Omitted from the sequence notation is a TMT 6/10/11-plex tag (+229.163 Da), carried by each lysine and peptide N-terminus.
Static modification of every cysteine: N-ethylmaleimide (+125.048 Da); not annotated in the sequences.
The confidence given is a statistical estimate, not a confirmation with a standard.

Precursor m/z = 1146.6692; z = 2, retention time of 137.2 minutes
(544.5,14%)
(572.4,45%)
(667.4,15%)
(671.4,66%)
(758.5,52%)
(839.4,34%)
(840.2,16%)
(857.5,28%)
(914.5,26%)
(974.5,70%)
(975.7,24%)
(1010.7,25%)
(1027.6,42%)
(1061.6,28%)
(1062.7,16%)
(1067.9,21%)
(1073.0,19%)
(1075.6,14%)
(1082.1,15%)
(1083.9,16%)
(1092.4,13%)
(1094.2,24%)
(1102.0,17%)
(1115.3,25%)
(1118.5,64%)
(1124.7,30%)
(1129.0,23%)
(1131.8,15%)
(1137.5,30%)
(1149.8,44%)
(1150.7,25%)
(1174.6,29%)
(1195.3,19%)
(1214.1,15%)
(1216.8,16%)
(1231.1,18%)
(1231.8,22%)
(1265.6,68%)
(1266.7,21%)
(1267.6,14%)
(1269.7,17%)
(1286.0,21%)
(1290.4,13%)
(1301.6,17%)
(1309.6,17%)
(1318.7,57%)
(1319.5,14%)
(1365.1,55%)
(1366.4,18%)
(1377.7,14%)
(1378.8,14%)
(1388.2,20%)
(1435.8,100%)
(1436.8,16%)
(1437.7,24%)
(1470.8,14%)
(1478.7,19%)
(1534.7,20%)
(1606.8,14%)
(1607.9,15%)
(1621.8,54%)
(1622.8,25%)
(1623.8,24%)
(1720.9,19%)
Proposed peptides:
- TQLVSVGIFGSPWMALK, probability 0.99
Elemental formula: C102[13C]8H176N22[15N]2O26S
Monoisotopic mass: 2291.3117 Da
Mass error: +5.3 ppm
Matched intensity: 56%
Bond coverage: 9 of 16
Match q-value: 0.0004
Protein: Cell surface glycoprotein MUC18 (Mcam, Q8R2Y2)
Location: 422-438
Neutral mass: 2291.324 Da
Explained peaks: 544.5 a3, 572.4 b3, 671.4 b4, 758.5 b5, 857.5 b6, 914.5 b7, 974.5 y6, 975.7 y6 isotope, 1027.6 b8, 1061.6 y7, 1062.7 y7 isotope, 1118.5 y8, 1137.5 prec-H2O 2+, 1174.6 b9, 1231.8 b10, 1265.6 y9, 1266.7 y9 isotope, 1301.6 b11-NH3, 1318.7 b11, 1319.5 b11 isotope, 1378.8 y10, 1435.8 y11, 1436.8 y11 isotope, 1534.7 y12, 1621.8 y13, 1622.8 y13 isotope, 1720.9 y14

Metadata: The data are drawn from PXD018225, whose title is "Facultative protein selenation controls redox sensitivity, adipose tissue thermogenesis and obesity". Biological source: Mus musculus. Protease for the digest: trypsin. Setup: LTQ Orbitrap Velos, CID. Fragments were measured at unit resolution, so match them within 0.5 m/z.